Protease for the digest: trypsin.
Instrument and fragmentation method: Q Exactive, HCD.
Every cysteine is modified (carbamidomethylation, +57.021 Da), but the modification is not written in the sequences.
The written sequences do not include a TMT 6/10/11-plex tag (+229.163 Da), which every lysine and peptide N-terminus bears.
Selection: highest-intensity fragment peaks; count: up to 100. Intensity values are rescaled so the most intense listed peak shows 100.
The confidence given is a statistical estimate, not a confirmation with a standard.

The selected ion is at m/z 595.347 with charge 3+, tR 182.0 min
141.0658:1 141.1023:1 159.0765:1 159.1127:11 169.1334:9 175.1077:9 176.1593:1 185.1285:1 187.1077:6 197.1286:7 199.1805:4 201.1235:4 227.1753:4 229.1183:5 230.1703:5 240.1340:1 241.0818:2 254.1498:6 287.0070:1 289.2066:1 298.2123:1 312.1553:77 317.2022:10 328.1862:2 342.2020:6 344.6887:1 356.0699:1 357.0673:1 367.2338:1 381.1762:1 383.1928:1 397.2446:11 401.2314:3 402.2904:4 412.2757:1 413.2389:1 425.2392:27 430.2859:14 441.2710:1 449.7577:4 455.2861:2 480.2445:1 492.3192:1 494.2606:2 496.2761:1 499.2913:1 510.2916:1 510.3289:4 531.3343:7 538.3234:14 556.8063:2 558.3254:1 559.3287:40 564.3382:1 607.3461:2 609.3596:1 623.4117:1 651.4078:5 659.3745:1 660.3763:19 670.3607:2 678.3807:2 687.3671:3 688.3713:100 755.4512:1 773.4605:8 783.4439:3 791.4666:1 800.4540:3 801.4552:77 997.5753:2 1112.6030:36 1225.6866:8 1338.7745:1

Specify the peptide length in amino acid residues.
Number of residues: 15.

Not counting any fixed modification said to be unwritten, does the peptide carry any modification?
Modifications to report: none.

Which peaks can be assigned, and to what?
y2 175.1077
b1 317.2022
b2 430.2859
b3 559.3287
b4 688.3713
b5 801.4552
b7 997.5753
b8 1112.6030
b9 1225.6866
b10 1338.7745
b2-H2O 412.2757
b4-H2O 670.3607
b5-H2O 783.4439
a1 289.2066
a2 402.2904
a3 531.3343
a4 660.3763
a5 773.4605
internal-AS-H2O 141.0658
internal-AS 159.0765
internal-SV-CO 159.1127
internal-PV-CO 169.1334
internal-LA 185.1285
internal-SV 187.1077
internal-PV 197.1286
internal-II-CO 199.1805
internal-DI-CO 201.1235
internal-II 227.1753
internal-DI 229.1183
internal-ILA 298.2123
internal-PVD 312.1553
internal-VDI 328.1862
internal-DII 342.2020
internal-LPVD 425.2392
internal-VDII 441.2710
internal-DIIL 455.2861
internal-PVDII 538.3234
internal-PVDIIL 651.4078
cleaved tag 230.1703

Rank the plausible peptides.
SLEELPVDIILASVG, 99%

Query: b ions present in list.
b1, b2, b3, b4, b5, b7, b8, b9 and b10.

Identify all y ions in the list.
y2.

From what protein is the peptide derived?
Coatomer subunit gamma-1 (COPG1, Q9Y678), residues 860 to 874.

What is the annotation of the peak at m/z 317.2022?
That peak, m/z 317.2022, is b1: the first residue (S), charge 1+.